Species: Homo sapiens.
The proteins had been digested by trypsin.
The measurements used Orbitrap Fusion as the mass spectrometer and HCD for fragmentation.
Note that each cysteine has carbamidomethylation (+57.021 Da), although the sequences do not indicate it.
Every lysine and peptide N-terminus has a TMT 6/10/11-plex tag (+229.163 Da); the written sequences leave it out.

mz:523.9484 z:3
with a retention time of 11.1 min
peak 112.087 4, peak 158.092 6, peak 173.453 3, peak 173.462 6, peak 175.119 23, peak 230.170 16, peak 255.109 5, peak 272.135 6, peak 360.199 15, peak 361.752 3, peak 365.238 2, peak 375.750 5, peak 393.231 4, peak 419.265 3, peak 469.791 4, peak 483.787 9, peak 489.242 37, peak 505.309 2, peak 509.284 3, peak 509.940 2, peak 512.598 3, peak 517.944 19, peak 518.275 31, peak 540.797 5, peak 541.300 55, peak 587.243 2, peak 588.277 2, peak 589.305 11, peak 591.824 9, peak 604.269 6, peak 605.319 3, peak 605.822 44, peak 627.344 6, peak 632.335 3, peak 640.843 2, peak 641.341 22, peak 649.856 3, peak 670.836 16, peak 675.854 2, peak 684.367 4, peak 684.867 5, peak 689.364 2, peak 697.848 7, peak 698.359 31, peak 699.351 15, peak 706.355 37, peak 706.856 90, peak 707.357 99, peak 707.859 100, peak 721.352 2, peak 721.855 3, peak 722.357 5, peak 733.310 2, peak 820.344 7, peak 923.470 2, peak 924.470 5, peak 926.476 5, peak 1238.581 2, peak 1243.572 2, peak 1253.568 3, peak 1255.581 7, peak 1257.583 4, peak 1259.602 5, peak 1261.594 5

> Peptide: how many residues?
9 residues in total.

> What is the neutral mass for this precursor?
Applying (m/z − 1.00728) × 3 yields 1568.823 Da.

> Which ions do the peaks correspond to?
175.119 (y1); 360.199 (y3); 489.242 (y4); 604.269 (y5); 733.310 (y6); 820.344 (y7); 589.305 (y8(2+)); 393.231 (b1); 375.750 (b2(2+)); 419.265 (b3(2+)); 483.787 (b4(2+)); 541.300 (b5(2+)); 605.822 (b6(2+)); 641.341 (b7(2+)); 698.359 (b8(2+)); 158.092 (y1-17); 272.135 (y2-17); 587.243 (y5-17); 632.335 (b7-18(2+)); 365.238 (a1); 517.944 (prec-18(3+)); 518.275 (prec-17(3+)); 689.364 (internal-KSED); 112.087 (imm. R-17); 230.170 (intact tag)

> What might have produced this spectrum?
YKSEDEANR
Probability: 0.99

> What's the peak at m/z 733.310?
Assignment for m/z 733.310: y6, i.e. the last 6 residues (EDEANR), charge 1+.

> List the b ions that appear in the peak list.
b1, b2, b3, b4, b5, b6, b7 and b8.

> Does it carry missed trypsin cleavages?
1, after K2.

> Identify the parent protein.
Heat shock-related 70 kDa protein 2 (HSPA2, P54652), residues 528 to 536.